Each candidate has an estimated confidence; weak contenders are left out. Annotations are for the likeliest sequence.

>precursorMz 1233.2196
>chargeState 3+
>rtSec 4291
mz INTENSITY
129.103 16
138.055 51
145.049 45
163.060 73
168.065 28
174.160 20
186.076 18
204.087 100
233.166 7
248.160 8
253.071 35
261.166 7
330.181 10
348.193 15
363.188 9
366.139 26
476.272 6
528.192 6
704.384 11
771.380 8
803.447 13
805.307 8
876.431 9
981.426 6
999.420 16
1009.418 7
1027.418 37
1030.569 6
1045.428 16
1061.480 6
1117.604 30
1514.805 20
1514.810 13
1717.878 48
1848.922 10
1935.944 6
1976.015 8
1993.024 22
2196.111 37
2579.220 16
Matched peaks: 248.160: y2 +TK, 363.188: y3 +D, 476.272: y4 +L, 704.384: y6 +DL, 803.447: y7 +V, 1030.569: y9 +NI, 1117.604: y10 +S, 1514.805: y14, 348.193: b3 +FIS, 876.431: b8, 129.103: y1-H2O, 330.181: b3-H2O, 233.166: a2, 138.055: oxonium HexNAc fragment, 168.065: oxonium HexNAc-2H2O, 186.076: oxonium HexNAc-H2O, 204.087: oxonium HexNAc, 366.139: oxonium HexHexNAc, 528.192: oxonium Hex2HexNAc, 1993.024: Y0, 2196.111: Y1
Assignment: FISMPSNVSNIVDLLDTK, glycosylated (about 1705 Da of glycan, composition uncertain)
Reliability: 0.90
Measured neutral mass: 3696.637 Da

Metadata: Proteolytic enzyme: trypsin.